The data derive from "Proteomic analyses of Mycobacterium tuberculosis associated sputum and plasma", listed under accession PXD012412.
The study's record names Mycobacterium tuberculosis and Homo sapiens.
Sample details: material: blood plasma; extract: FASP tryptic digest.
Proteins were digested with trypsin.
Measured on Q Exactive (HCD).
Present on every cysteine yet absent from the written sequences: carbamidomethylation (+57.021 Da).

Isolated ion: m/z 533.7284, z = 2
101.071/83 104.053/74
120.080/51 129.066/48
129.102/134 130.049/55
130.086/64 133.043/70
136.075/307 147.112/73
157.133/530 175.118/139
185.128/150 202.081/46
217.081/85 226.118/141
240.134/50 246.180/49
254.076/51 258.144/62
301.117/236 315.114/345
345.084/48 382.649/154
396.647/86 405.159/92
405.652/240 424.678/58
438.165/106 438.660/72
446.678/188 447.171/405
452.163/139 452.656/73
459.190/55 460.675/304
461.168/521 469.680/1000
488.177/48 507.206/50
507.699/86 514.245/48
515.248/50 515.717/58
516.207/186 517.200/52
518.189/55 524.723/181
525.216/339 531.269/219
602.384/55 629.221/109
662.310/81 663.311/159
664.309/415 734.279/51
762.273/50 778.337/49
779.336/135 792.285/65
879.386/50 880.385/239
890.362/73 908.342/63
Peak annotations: 147.112 (y1+ +K); 202.081 (b2+ +NS); 629.221 (b5+ +LFE(ca)); 792.285 (b6+ +Y); 129.102 (y1-H2O+); 130.086 (y1-NH3+); 258.144 (y2-NH3+); 734.279 (y5-H2O+); 424.678 (y6-NH3++); 524.723 (prec-H2O++); 525.216 (prec-NH3++); 101.071 (Q immonium); 120.080 (F immonium); 136.075 (Y immonium)
Putative peptide: NSLFEYQK + a calcium ion in place of two protons (+37.947 Da) (site open)
Estimated confidence: 50%